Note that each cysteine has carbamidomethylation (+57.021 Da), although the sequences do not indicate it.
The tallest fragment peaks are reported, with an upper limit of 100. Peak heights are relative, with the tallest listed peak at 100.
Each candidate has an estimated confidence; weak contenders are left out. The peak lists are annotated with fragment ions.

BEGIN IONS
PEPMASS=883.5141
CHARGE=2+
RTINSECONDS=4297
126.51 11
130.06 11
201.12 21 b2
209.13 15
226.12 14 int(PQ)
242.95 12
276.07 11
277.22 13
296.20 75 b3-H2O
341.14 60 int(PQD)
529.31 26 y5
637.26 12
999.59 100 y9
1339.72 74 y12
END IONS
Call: ISIIPQDPILFPGSLR (very likely, 90%)
Modified residues: none | Formula: C83H136N20O22 | Theoretical neutral mass: 1765.0138 Da | Precursor error: -0.1 ppm | Matched intensity: 81% | Backbone bonds with an ion: 4 of 15 | From protein: ATP-binding cassette sub-family C member 6 (ABCC6, O95255) | Measured neutral mass: 1765.014 Da | Order taken from the database: I1-S2, P5-D7, P8-F11, P12-R16

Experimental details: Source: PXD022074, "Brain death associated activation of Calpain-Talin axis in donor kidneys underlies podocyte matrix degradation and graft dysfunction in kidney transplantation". In terms of species, the sample is from Homo sapiens. Digestion protease: trypsin. Note that the instrument was Q Exactive HF.